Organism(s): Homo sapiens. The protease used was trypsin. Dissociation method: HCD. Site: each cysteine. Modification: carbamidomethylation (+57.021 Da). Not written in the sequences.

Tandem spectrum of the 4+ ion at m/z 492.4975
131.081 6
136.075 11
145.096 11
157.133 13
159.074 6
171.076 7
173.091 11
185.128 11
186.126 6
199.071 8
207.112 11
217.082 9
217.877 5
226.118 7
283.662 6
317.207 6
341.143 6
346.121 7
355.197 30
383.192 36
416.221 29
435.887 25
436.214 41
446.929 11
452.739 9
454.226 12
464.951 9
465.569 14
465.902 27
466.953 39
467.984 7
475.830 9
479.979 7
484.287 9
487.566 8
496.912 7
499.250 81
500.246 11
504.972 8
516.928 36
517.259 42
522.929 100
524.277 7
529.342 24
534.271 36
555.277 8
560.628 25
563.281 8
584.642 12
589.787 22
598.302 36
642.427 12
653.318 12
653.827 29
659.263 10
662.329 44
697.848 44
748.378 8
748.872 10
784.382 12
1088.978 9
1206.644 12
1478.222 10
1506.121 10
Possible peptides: {"ESALATAQQYLHTHPSGR": "secure"}
Modified residues: none; Molecular formula: C84H131N27O28; Error: -2.4 ppm; Matched intensity: 52%; Bonds covered: 10 of 17; Protein match: Advillin (AVIL, O75366); Position in protein: 669-686; Measured neutral mass: 1965.961 Da
Assigned peaks: y4+ (416.221), y8++ (452.739), y9++ +Y (534.271), y10++ +Q (598.302), y11++ +Q (662.329), y12++ +A (697.848), y12+++ (465.569), y13++ +T (748.378), y13+++ (499.250), y14+++ +A (522.929), y15+++ +L (560.628), b2+ +ES (217.082), y10-NH3++ (589.787), y11-H2O++ (653.318), b2-H2O+ (199.071), b4-H2O+ (383.192), b5-H2O+ (454.226), b6-H2O+ (555.277), int(SA-CO) (131.081), int(AT-CO) (145.096), int(AL-CO) (157.133), int(SA) (159.074), int(AT) (173.091), int(AL) (185.128), imm. Y (136.075)